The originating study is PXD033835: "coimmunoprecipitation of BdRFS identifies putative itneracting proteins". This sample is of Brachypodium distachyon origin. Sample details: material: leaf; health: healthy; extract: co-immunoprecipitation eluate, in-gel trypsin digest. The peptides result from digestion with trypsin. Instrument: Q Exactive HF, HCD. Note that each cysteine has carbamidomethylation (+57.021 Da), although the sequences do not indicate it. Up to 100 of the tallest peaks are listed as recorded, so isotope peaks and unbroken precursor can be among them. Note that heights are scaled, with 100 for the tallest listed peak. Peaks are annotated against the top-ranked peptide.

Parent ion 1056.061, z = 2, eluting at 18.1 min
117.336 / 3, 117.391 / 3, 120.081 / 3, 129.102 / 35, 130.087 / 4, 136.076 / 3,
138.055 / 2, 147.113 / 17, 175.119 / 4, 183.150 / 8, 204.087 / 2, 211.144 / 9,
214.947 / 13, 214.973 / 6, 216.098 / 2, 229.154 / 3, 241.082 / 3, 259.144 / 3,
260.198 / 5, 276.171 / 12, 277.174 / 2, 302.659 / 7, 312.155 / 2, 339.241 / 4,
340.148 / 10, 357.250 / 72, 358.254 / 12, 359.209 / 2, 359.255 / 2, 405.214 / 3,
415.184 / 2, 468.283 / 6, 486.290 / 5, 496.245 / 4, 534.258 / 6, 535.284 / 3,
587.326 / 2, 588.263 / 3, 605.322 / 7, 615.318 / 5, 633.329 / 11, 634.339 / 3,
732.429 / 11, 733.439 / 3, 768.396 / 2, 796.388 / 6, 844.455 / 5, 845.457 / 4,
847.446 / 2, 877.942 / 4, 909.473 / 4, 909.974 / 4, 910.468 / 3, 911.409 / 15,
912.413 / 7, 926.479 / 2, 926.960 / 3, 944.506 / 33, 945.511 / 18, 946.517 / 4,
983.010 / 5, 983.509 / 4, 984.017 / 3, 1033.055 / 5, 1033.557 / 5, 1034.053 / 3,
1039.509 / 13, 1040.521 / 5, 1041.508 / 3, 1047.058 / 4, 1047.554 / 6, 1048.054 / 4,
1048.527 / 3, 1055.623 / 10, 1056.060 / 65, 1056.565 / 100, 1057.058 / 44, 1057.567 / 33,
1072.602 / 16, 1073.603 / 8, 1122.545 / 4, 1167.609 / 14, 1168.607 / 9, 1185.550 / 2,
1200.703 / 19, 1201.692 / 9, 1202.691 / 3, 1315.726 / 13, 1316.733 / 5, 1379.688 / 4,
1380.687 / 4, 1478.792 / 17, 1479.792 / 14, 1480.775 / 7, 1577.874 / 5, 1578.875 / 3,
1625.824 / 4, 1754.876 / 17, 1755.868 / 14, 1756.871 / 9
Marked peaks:
precursor++ 13C	1056.565
y3	357.250
precursor++	1056.060
precursor++ 13C2	1057.058
y1-H2O	129.102
precursor++ 13C3	1057.567
y8	944.506
y10	1200.703
y8 13C	945.511
y12	1478.792
y1	147.113
b14	1754.876
y9	1072.602
b7	911.409
b14 13C	1755.868
y12 13C	1479.792
b9	1167.609
y11	1315.726
b8	1039.509
b2	276.171
y3 13C	358.254
b5	633.329
y6	732.429
b9 13C	1168.607
int PL	211.144
b14 13C2	1756.871
int PL-CO	183.150
y9 13C	1073.603
b7 13C	912.413
y4-H2O	468.283
precursor-NH3++	1047.554
b6	796.388
b4	534.258
y13	1577.874
y2	260.198
b8 13C	1040.521
y4	486.290
y11 13C	1316.733
b16++	983.010
b5-H2O	615.318
b11 13C	1380.687
y15-H2O++	909.473
y3-H2O	339.241
y15-H2O++ 13C	909.974
b16++ 13C	983.509
b13	1625.824
y8 13C2	946.517
b11	1379.688
y1-NH3	130.087
b14++	877.942
precursor-NH3++ 13C	1048.054
precursor-H2O++	1047.058
y15-H2O++ 13C2	910.468
b2-NH3	259.144
immonium F	120.081
y6 13C	733.439
y13 13C	1578.875
immonium Y	136.076
b16++ 13C2	984.017
b3	405.214
b2 13C	277.174
int PDV	312.155
y7	847.446
a6	768.396
y3 13C2	359.255
Peptide call: FKT(fo)EVYDKKPDVFEPLK
Confidence: 90%
Modifications: formylation on T3
Calculated mass: 2110.0987 Da
Matched intensity: 84%
Cleavages seen: 14 of 16
Organism: Brachypodium distachyon